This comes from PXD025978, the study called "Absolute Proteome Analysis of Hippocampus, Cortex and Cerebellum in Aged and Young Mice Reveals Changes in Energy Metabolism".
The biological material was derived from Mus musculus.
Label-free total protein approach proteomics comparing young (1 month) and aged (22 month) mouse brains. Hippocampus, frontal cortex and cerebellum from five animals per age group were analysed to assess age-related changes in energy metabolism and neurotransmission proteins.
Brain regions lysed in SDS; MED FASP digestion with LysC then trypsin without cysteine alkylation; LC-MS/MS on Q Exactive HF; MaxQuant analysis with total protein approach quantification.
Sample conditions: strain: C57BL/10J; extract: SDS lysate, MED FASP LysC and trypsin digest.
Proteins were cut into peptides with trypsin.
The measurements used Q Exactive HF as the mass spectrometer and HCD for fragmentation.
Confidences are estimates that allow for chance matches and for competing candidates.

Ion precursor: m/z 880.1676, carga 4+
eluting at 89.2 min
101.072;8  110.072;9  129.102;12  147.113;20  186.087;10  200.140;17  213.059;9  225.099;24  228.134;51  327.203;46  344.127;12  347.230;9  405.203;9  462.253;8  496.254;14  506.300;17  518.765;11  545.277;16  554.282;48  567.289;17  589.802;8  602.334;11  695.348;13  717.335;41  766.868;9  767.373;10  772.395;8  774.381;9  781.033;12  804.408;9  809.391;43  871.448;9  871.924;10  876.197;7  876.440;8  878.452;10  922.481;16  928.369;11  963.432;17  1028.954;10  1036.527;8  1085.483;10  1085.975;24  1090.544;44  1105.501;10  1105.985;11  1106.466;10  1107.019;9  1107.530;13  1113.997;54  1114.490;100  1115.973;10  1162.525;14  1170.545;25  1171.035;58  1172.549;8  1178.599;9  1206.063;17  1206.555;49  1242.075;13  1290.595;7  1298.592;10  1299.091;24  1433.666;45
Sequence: SHTVAAQGGINAALGNMEEDNWRWHFYDTVK
Certainty: very strong, 99%
Mods: none
Elemental formula: C155H225N45O48S
Calculated monoisotopic mass: 3516.6269 Da
Bond coverage: 15 of 30
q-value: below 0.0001
Source protein: Succinate dehydrogenase [ubiquinone] flavoprotein subunit, mitochondrial (Sdha, Q8K2B3)
Organism: Mus musculus
Observed mass: 3516.641 Da
Peak identities: y17²⁺ M+1 at 1114.490; y17²⁺ at 1113.997; internal GGI at 228.134; y19²⁺ M+1 at 1206.555; b12²⁺ at 554.282; b12-NH3 at 1090.544; b9 at 809.391; y18²⁺ at 1170.545; y21²⁺ M+1 at 1299.091; b2 at 225.099; y1 at 147.113; y19²⁺ at 1206.063; b6 at 567.289; b12-H2O²⁺ at 545.277; b10 at 922.481; b5 at 496.254; b7 at 695.348; y1-H2O at 129.102; b11²⁺ at 518.765; y11-H2O²⁺ at 767.373; y21²⁺ at 1298.592; y16²⁺ at 1085.483; b13 at 1178.599; y3 at 347.230; Imm-H at 110.072; b9²⁺ at 405.203; y4 at 462.253; b11 at 1036.527; b13²⁺ at 589.802; y6 at 772.395; Imm-Q at 101.072